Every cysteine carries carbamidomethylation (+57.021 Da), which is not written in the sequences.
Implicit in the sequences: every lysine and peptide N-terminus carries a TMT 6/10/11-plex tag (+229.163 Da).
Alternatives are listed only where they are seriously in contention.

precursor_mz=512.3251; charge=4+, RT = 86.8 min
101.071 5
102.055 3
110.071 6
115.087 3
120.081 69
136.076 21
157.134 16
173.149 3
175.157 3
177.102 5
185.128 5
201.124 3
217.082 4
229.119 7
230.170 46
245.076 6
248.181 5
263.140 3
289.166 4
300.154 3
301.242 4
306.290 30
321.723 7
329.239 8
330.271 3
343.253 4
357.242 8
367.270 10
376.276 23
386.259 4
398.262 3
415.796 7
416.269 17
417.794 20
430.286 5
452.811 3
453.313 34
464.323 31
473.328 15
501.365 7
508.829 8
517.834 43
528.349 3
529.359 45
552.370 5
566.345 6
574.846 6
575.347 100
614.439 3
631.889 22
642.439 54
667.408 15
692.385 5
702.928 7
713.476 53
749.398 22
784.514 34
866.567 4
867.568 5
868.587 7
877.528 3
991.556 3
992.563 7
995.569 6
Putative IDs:
#1 VSLLAAIDEATKK | 99%
Molecular formula: C84[13C]12H167N18[15N]3O26
Precursor error: +0.4 ppm
Share of listed intensity explained: 65%
Backbone bonds with an ion: 12 of 12
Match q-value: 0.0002
From protein: Apolipoprotein A-I (APOA1, P02648)
Neutral mass: 2045.271 Da
Order not fixed by the main ion series: none
Fragment assignments:
m/z 102.055: imm E
m/z 157.134: int LA-CO
m/z 185.128: int LA
m/z 201.124: int SL
m/z 217.082: int DE-CO
m/z 229.119: int ID
m/z 230.170: cleaved tag
m/z 245.076: int DE
m/z 300.154: int AID
m/z 301.242: a1+
m/z 329.239: b1+
m/z 367.270: y2++
m/z 376.276: y1+
m/z 398.262: b2-H2O+
m/z 416.269: b2+
m/z 417.794: y3++
m/z 453.313: y4++
m/z 501.365: a3+
m/z 508.829: y5-H2O++
m/z 517.834: y5++
m/z 529.359: b3+
m/z 566.345: y6-H2O++
m/z 575.347: y6++
m/z 631.889: y7++
m/z 642.439: b4+
m/z 667.408: y8++
m/z 702.928: y9++
m/z 713.476: b5+
m/z 784.514: b6+

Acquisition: Sampled organism(s): Canis lupus. Proteins were digested with trypsin. Mass spectrometer: Q Exactive.